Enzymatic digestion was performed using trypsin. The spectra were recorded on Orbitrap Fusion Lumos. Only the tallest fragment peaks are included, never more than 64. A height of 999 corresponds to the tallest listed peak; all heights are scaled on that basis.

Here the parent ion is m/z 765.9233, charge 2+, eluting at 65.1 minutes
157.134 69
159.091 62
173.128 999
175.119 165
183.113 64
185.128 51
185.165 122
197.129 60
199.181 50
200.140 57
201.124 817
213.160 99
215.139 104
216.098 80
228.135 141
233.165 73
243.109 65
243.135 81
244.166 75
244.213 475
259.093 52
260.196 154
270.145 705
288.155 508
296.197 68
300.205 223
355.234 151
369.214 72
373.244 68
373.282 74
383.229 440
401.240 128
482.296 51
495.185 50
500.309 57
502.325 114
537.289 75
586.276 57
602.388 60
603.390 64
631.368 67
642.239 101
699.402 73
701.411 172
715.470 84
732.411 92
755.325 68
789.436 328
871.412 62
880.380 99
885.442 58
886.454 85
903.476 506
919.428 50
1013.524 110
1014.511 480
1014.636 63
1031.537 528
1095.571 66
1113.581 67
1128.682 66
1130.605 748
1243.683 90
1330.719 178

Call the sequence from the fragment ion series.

Taking the precursor at m/z 765.9233 with its charge of 2+, we get a neutral mass of 1529.832 Da.

Reading from the C-terminal end, the y series starts at water plus a proton (19.018):
y2 260.196: +241.178 = a gap consistent with K + L/I
y3 373.282: +113.086 = L/I
y4 502.325: +129.043 = E
y5 631.368: +129.043 = E
y6 732.411: +101.043 = T
y7 789.436: +57.025 = G
y8 903.476: +114.040 = N
y9 1031.537: +128.061 = Q
y10 1130.605: +99.068 = V
y11 1243.683: +113.078 = L/I
y12 1330.719: +87.036 = S
MH+ exceeds the last y ion by 200.12, corresponding to a gap consistent with L/I + S, or T + V

b ladder (N-terminus first), start = proton (1.007):
b2 201.124: +200.117 = a gap consistent with L/I + S, or T + V
b3 288.155: +87.031 = S
b4 401.240: +113.085 = L/I
b5 500.309: +99.069 = V

Partial sequence: {200.117}SLVQNGTEEL{241.178}. Mass does not tell L from I, so L stands for either.

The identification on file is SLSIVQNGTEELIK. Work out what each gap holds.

SL accounts for the 200.117 gap (calc. 200.116).
IK accounts for the 241.178 gap (calc. 241.179).
Calculated mass 1529.830 Da; observed 1529.832 Da.

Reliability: very strong, 99%
Marked peaks: 173.128 [a2], 183.113 [b2-H2O], 185.165 [int(IV-CO)], 200.140 [int(VQ-CO)], 201.124 [b2], 213.160 [int(IV)], 215.139 [int(EL-CO)], 228.135 [int(VQ)], 243.109 [int(QN)], 243.135 [int(EL)], 259.093 [int(EE)], 260.196 [y2], 270.145 [b3-H2O], 288.155 [b3], 373.244 [a4], 373.282 [y3], 383.229 [b4-H2O], 401.240 [b4], 482.296 [b5-H2O], 500.309 [b5], 502.325 [y4], 631.368 [y5], 732.411 [y6], 789.436 [y7], 886.454 [y8-NH3], 903.476 [y8], 1013.524 [y9-H2O], 1014.511 [y9-NH3], 1031.537 [y9], 1113.581 [y10-NH3], 1130.605 [y10], 1243.683 [y11], 1330.719 [y12]